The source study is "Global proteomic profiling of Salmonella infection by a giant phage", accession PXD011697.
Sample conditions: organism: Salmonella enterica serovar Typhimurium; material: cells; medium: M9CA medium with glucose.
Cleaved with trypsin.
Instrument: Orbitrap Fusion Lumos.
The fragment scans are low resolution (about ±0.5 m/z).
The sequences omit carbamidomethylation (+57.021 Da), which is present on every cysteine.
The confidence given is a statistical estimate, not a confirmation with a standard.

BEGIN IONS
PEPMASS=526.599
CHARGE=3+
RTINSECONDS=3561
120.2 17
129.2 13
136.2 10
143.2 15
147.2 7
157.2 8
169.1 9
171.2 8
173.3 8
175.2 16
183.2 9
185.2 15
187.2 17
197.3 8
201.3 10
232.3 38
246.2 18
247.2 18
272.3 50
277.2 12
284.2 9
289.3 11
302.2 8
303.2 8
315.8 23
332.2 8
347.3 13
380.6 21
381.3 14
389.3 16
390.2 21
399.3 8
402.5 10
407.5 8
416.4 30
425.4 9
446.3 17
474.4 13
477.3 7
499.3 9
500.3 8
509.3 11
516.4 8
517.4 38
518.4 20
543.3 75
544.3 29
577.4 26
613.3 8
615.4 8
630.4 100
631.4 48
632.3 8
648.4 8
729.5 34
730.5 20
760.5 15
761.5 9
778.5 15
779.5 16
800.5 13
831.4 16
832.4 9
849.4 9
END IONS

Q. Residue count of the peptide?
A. Peptide length = 15 residues.

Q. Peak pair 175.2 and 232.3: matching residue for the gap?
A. Difference 57.1, in line with glycine (G) (residue mass 57.0).

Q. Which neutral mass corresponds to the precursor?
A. By the relation M = (m/z − 1.00728) × 3, M is 1576.775 Da.

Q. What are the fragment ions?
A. 175.2 -> y1, 232.3 -> y2, 347.3 -> y3, 446.3 -> y4, 543.3 -> y5, 272.3 -> y5 2+, 630.4 -> y6, 315.8 -> y6 2+, 729.5 -> y7, 800.5 -> y8, 390.2 -> b3, 477.3 -> b4, 778.5 -> b7, 849.4 -> b8, 425.4 -> b8 2+, 157.2 -> y1-H2O, 613.3 -> y6-NH3, 831.4 -> b8-H2O, 416.4 -> b8-H2O 2+, 509.3 -> b10-H2O 2+, 544.3 -> y5 13C, 631.4 -> y6 13C, 730.5 -> y7 13C, 832.4 -> b8-H2O 13C

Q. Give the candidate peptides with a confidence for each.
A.
1. M[Oxidation]ELSSLTAVSPVDGR (prob. 0.99)

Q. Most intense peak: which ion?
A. m/z 630.4 is assigned as y6, that is, the last 6 residues (SPVDGR), charge 1+.

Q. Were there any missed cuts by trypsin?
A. It has none.

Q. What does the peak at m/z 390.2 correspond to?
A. The peak at m/z 390.2 is assigned to b3, which represents the first 3 residues (MEL), charge 1+.